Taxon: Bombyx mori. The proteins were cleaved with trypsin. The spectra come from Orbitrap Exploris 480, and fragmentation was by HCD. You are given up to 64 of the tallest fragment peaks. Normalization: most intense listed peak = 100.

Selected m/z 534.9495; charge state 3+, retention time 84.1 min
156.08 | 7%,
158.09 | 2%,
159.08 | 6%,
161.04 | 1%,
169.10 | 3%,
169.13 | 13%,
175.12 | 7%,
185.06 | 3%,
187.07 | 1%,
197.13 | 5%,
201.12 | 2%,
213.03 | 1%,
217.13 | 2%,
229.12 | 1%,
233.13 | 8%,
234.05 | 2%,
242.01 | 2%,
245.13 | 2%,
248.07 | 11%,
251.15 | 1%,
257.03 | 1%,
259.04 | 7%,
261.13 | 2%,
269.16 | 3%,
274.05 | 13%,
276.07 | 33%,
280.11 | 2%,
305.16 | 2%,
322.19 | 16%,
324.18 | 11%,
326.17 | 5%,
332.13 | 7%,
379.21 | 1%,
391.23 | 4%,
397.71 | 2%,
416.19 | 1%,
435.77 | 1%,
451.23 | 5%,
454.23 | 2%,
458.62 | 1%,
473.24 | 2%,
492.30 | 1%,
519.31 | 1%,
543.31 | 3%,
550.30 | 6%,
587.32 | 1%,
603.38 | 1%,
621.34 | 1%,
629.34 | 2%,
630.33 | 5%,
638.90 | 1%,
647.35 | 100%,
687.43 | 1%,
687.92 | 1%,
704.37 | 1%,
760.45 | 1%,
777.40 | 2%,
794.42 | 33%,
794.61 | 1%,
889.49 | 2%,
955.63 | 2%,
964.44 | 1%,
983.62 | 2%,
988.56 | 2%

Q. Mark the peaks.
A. 233.13 is a2; 156.08 is y1; 326.17 is internal PVE; 197.13 is b2-CH4SO; 269.16 is y2; 543.31 is y9²⁺; 261.13 is b2; 889.49 is y7; 454.23 is b5-CH4SO; 988.56 is y8; 519.31 is y4; 379.21 is internal IQH; 704.37 is internal PVEIQH; 251.15 is y2-H2O; 760.45 is y6

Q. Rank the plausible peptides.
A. M[Oxidation]IADAPVEIQHIIH [very high, 99%]
Probable co-eluting peptide: DC[Carbamidomethyl]FPVEFR, charge 2, m/z 535.24; its peaks: 175.12 is y1; 276.07 is b2; 322.19 is y2; 451.23 is y3; 550.30 is y4; 647.35 is y5; 794.42 is y6